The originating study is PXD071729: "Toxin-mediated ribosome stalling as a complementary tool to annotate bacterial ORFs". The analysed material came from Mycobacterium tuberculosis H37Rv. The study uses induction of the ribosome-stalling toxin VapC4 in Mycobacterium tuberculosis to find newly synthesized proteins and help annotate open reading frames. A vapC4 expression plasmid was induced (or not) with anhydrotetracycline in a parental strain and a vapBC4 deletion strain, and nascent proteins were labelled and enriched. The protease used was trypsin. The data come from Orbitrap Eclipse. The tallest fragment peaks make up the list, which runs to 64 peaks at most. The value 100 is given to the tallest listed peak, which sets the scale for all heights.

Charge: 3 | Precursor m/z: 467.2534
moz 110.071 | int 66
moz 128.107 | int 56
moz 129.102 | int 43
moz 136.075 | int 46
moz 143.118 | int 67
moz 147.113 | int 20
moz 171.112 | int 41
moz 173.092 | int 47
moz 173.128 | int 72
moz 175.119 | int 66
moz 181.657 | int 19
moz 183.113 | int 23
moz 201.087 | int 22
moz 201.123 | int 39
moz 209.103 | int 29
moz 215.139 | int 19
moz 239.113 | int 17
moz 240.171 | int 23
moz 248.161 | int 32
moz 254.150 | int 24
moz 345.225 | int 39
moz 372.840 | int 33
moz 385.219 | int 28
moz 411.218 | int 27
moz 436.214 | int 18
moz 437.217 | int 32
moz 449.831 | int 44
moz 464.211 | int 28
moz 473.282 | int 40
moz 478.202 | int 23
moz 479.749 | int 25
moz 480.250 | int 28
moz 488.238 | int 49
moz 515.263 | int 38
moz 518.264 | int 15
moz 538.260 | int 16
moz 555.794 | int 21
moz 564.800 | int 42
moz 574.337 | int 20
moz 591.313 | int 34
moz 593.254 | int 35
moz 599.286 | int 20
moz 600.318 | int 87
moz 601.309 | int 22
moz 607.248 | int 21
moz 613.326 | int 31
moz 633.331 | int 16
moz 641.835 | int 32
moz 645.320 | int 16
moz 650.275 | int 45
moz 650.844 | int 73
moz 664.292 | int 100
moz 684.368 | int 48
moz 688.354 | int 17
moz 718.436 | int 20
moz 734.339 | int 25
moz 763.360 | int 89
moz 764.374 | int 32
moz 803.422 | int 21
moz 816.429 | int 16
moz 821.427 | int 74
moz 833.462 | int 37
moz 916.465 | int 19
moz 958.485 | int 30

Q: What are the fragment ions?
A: y1 147.113; y2 248.161; y3 385.219; y5 613.326; y6 684.368; y7 821.427; y7(2+) 411.218; y8 958.485; y8(2+) 479.749; y9(2+) 515.263; y10(2+) 564.800; y11(2+) 600.318; y12(2+) 650.844; b2 201.123; y1-18 129.102; y7-18 803.422; y10-18(2+) 555.794; y11-18(2+) 591.313; y12-18(2+) 641.835; b2-18 183.113; b3-18 254.150; a2 173.128; HAID internal 437.217; Imm-H 110.071; y8(2+)+i 480.250

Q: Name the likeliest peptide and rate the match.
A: VTAVAHHAIDHTK
Estimated probability: 99%

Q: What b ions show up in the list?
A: b2.

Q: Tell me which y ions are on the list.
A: y1, y2, y3, y5, y6, y7, y8, y9, y10, y11 and y12.